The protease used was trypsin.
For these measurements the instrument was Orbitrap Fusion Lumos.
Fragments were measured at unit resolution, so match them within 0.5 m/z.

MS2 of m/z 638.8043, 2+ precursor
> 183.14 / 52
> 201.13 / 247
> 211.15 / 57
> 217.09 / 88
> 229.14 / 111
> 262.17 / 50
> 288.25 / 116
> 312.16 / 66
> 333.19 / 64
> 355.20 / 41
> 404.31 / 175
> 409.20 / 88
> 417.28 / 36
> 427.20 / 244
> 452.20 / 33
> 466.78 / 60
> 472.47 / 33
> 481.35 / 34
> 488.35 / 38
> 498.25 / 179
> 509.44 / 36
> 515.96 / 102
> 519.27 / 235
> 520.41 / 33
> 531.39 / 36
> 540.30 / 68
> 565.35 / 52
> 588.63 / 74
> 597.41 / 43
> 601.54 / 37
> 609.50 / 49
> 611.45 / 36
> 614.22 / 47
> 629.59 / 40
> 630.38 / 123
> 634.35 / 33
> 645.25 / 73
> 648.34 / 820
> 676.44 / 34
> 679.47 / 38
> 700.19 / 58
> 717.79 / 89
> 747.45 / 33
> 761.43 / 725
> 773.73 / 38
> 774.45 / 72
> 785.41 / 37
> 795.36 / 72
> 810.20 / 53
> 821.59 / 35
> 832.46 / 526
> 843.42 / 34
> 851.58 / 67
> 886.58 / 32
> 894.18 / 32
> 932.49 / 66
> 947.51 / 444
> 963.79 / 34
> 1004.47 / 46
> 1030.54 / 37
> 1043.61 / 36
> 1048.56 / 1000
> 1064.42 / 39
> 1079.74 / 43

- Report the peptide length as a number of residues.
  Residue count: 12.

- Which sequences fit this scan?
  1. EVTDAIEDAASR (0.99)

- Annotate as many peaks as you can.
  a2: 201.13
b2-H2O: 211.15
b2: 229.14
y2: 262.17
b3-H2O: 312.16
y3: 333.19
y4: 404.31
a4: 417.28
b4-H2O: 427.20
a5: 488.35
b5-H2O: 498.25
y10-H2O++: 515.96
y5: 519.27
y5 isotope: 520.41
y6: 648.34
y7: 761.43
y8: 832.46
y9: 947.51
y10-H2O: 1030.54
y10: 1048.56

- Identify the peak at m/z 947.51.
  The peak at m/z 947.51 belongs to y9, i.e. the last 9 residues (DAIEDAASR), charge 1+.

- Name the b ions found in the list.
  b2.

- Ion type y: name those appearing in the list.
  y2, y3, y4, y5, y6, y7, y8, y9 and y10.

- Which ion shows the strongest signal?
  What appears at m/z 1048.56 is y10, namely the last 10 residues (TDAIEDAASR), charge 1+.